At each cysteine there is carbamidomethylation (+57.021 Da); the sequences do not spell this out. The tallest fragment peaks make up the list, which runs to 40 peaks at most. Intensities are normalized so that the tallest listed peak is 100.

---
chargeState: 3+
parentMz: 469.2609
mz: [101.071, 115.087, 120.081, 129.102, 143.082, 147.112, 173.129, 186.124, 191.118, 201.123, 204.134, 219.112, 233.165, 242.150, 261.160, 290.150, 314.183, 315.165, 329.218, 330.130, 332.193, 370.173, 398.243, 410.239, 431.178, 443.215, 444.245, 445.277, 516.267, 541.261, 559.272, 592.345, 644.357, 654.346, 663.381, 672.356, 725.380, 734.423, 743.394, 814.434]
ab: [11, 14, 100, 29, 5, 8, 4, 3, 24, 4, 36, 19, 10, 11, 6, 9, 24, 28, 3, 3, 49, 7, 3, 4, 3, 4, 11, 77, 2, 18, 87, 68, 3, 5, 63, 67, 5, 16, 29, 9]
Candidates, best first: {"KTVDDLAAFLQGK": "99%"}
Modified residues: none | Molecular formula: C63H104N16O20 | Precursor mass error: -0.3 ppm | Explained intensity: 98% | Bond coverage: 10 of 12 | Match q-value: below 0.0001 | Order taken from the database: K1-V3
Fragment assignments: y1 147.112, y2 204.134, y3 332.193, y4 445.277, y5 592.345, y6 663.381, y7 734.423, b3 329.218, b4 444.245, b5 559.272, b6 672.356, b7 743.394, b8 814.434, y1-H2O 129.102, y2-H2O 186.124, y3-H2O 314.183, y3-NH3 315.165, b5-H2O 541.261, b6-H2O 654.346, b7-H2O 725.380, a6 644.357, internal-AA-CO 115.087, internal-AA 143.082, internal-TV-CO 173.129, internal-AF-CO 191.118, internal-TV 201.123, internal-AF 219.112, internal-FL-CO 233.165, internal-LQ 242.150, internal-FL 261.160, internal-AAF 290.150, internal-VDD 330.130, internal-TVDD 431.178, internal-VDDL 443.215, Imm-Q 101.071, Imm-F 120.081

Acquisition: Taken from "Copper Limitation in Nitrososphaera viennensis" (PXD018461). The sample is from Nitrososphaera viennensis EN76. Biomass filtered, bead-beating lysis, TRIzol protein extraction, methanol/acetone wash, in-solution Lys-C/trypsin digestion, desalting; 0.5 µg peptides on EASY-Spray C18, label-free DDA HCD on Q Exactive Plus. Recorded for this sample: strain: EN76; material: cells; treatment: copper limitation (TETA chelator); time: 13 days; extract: TRIzol protein extract. Protease used: trypsin. Instrument = Q Exactive Plus. Note that fragments of known charge are reported as if singly charged.